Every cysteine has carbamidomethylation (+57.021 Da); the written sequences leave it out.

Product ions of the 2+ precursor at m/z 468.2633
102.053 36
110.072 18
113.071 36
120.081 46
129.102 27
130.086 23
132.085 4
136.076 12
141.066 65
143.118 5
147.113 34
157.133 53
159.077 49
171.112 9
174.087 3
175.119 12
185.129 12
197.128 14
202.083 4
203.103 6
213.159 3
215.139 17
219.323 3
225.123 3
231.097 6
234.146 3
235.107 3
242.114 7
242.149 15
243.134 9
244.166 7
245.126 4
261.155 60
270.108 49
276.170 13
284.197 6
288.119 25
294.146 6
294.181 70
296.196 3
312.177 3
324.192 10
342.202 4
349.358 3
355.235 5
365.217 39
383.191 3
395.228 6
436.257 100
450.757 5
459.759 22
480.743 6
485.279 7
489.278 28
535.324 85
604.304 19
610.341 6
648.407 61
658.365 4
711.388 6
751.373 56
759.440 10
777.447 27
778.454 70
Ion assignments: 147.113: y1 +K; 294.181: y2 +F; 365.217: y3 +A; 436.257: y4 +A; 535.324: y5 +V; 648.407: y6 +L; 777.447: y7 +E; 159.077: b2 +GT; 288.119: b3 +E; 129.102: y1-18; 130.086: y1-17; 276.170: y2-18; 759.440: y7-18; 141.066: b2-18; 270.108: b3-18; 383.191: b4-18; 143.118: internal VA-28; 171.112: internal VA; 203.103: internal TE-28; 213.159: internal LV; 215.139: internal EL-28; 225.123: internal EL-18; 231.097: internal TE; 242.149: internal VAA; 243.134: internal EL; 284.197: internal LVA; 324.192: internal ELV-18; 342.202: internal ELV; 355.235: internal LVAA; 120.081: immonium F
Proposed sequence: GTELVAAFK (99%)
Mods: none
Chemical formula: C43H70N10O13
Calculated monoisotopic mass: 934.5124 Da
Mass error: -0.4 ppm
Bonds covered: 7 of 8
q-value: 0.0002

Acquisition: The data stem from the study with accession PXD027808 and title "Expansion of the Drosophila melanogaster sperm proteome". Sample: Drosophila melanogaster. Sample details: strain: w1118; material: sperm from seminal vesicles; time: 7 days old; medium: cornmeal medium. Cleavage enzyme: trypsin. Which instrument? Q Exactive.